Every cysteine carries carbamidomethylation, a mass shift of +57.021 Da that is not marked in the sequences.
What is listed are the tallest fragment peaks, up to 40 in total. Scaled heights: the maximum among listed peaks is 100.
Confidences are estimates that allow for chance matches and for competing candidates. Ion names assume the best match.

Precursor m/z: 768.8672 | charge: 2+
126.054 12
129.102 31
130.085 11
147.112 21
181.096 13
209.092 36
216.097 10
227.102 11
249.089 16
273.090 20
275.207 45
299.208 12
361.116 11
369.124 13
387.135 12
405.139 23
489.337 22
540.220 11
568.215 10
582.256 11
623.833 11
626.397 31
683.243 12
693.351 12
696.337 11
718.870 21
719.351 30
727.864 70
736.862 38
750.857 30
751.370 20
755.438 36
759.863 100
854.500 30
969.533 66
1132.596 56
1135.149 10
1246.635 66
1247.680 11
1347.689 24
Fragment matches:
759.863,precursor-H2O++
969.533,y8
1246.635,y10
1132.596,y9
275.207,y2
755.438,y6
129.102,y1-H2O
626.397,y5
854.500,y7
1347.689,y11
405.139,b3
489.337,y4
147.112,y1
273.090,b2-H2O
387.135,b3-H2O
683.243,b5
623.833,y10++
227.102,b2-CH4SO
130.085,y1-NH3
216.097,internal TN
Candidate: [Acetyl]-M[Oxidation]TNYDVEHTIKK - 0.99
Theoretical neutral mass: 1535.7290 Da; From protein: Annexin A6 (ANXA6, P08133); Position in protein: 569-580; Organism: Homo sapiens; Residues whose order the peaks leave open: T9-I10

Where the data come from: Biological source: Homo sapiens. The peptides come from proteins digested with trypsin. The technique used to fragment the peptides was HCD.